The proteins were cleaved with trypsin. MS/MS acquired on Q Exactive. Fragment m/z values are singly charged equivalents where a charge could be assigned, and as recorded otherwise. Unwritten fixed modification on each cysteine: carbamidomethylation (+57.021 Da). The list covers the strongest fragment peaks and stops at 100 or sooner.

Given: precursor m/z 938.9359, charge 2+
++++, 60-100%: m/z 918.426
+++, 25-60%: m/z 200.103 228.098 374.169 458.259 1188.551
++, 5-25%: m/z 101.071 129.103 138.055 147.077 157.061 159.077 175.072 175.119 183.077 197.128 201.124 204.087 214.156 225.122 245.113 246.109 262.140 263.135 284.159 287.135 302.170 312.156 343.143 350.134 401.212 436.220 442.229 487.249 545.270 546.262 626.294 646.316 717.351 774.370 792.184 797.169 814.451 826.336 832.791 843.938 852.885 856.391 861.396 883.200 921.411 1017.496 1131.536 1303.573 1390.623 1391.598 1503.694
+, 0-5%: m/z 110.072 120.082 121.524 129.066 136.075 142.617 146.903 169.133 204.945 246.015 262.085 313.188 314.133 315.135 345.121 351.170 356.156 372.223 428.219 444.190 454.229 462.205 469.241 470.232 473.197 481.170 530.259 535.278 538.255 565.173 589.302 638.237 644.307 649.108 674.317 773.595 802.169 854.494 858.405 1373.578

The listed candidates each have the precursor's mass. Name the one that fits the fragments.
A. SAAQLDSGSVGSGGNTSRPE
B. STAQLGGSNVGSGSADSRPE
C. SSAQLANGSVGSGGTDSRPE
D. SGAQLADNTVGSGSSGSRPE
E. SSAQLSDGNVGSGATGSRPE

SSAQLSDGNVGSGATGSRPE, labeled E.

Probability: 99%
What each peak is: 101.07 is Q immonium | 129.07 is int GA | 147.08 is a2 | 157.06 is b2-H2O | 159.08 is int SA | 175.07 is b2 | 200.10 is int AQ | 201.12 is int LS | 228.10 is b3-H2O | 245.11 is y2 | 246.11 is b3 | 287.14 is int SAQ | 313.19 is int AQL | 356.16 is b4-H2O | 374.17 is b4 | 401.21 is y3 | 469.24 is b5-H2O | 470.23 is b5-NH3 | 487.25 is b5 | 545.27 is y5 | 646.32 is y6 | 717.35 is y7 | 774.37 is y8 | 856.39 is b19-H2O 2+ | 861.40 is y9 | 918.43 is y10 | 1017.50 is y11 | 1131.54 is y12 | 1188.55 is y13 | 1303.57 is y14 | 1373.58 is y15-NH3 | 1390.62 is y15 | 1503.69 is y16